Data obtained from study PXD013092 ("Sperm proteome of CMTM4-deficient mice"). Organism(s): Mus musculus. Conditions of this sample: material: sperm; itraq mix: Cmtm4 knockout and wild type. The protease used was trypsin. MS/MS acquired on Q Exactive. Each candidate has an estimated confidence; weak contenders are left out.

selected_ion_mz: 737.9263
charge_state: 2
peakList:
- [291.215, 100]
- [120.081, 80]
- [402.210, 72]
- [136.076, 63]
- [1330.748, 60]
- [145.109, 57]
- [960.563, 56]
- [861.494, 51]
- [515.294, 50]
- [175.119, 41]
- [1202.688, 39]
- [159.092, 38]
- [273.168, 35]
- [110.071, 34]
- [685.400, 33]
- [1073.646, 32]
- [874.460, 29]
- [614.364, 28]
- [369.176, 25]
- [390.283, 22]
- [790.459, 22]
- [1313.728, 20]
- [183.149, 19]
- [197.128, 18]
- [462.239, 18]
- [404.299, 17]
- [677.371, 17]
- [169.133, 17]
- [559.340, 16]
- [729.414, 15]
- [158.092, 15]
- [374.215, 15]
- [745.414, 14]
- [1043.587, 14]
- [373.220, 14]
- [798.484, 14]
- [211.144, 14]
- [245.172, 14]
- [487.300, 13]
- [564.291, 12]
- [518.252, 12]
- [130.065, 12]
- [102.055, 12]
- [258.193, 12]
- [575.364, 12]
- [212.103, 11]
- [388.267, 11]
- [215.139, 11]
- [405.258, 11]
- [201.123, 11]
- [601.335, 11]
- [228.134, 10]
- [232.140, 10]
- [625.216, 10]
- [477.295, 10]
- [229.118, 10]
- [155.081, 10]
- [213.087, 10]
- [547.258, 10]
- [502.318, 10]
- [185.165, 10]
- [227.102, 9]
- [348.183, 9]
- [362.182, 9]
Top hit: [+144.1021]-QEIVALLNAFGR, probability 0.99
PTMs: an iTRAQ 4-plex tag on the N-terminus
Monoisotopic mass: 1473.8425 Da
Explained intensity: 50%
Bonds covered: 9 of 11
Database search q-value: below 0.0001
Annotated peaks: 175.119 y1, 232.140 y2, 564.291 y5, 677.371 y6, 790.459 y7, 861.494 y8, 960.563 y9, 1073.646 y10, 1202.688 y11, 273.168 b1, 402.210 b2, 515.294 b3, 614.364 b4, 685.400 b5, 798.484 b6, 158.092 y1-NH3, 362.182 y3-NH3, 547.258 y5-NH3, 245.172 a1, 374.215 a2, 487.300 a3, 729.414 p-NH3(2+), 228.134 int(LN), 102.055 Imm-E, 120.081 Imm-F, 145.109 tag ion